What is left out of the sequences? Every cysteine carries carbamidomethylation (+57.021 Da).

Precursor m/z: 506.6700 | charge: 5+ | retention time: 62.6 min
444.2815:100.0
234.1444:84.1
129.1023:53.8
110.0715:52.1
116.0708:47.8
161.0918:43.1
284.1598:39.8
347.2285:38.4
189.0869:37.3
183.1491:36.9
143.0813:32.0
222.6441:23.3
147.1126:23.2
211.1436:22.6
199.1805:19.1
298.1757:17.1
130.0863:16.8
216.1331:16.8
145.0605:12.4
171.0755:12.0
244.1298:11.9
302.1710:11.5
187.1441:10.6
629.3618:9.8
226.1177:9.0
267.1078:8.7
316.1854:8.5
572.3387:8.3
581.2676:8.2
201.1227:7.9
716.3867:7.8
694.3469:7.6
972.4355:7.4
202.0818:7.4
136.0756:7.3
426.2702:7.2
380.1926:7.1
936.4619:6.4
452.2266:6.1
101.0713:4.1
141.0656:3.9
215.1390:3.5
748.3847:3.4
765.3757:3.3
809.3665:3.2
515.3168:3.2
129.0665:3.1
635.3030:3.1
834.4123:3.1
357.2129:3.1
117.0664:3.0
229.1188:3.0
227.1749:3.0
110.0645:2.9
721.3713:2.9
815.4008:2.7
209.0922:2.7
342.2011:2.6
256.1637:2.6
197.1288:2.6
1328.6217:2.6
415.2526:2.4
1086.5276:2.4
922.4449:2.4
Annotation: int. GA-CO at 101.0713, Imm-H at 110.0715, int. SG-CO at 117.0664, int. GA at 129.0665, y1-H2O at 129.1023, y1-NH3 at 130.0863, Imm-Y at 136.0756, int. SG at 145.0605, y1 at 147.1126, a2 at 161.0918, b2-H2O at 171.0755, int. PL-CO at 183.1491, int. TL-CO at 187.1441, b2 at 189.0869, int. TL-H2O at 197.1288, int. LI-CO at 199.1805, int. LS at 201.1227, int. SN at 202.0818, int. PL at 211.1436, int. TL at 215.1390, y2-H2O at 216.1331, y4(2+) at 222.6441, int. GAP at 226.1177, int. LI at 227.1749, int. ID at 229.1188, y2 at 234.1444, int. DK at 244.1298, int. HE at 267.1078, b3-H2O at 284.1598, int. PLS at 298.1757, b3 at 302.1710, int. LID at 342.2011, y3 at 347.2285, int. IDK at 357.2129, int. LHE at 380.1926, b4 at 415.2526, y4-H2O at 426.2702, y4 at 444.2815, int. SNLH at 452.2266, y5 at 515.3168, y6 at 572.3387, y7 at 629.3618, y8 at 716.3867, b14(2+) at 815.4008, b8 at 936.4619
ID: STLIDKYDLSNLHEIASGGAPLSK
ID confidence: 0.99
Modified residues: none | Formula: C111H181N29O38 | Precursor mass error: +0.5 ppm | Intensity explained: 84% | Cleavages seen: 13 of 23 | Precursor neutral mass: 2528.314 Da | Residues whose order the peaks leave open: S1-T2, D5-D8, L9-E14, I15-A16

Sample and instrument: The proteins were cleaved with trypsin. Precursors were fragmented using HCD; instrument: Q Exactive.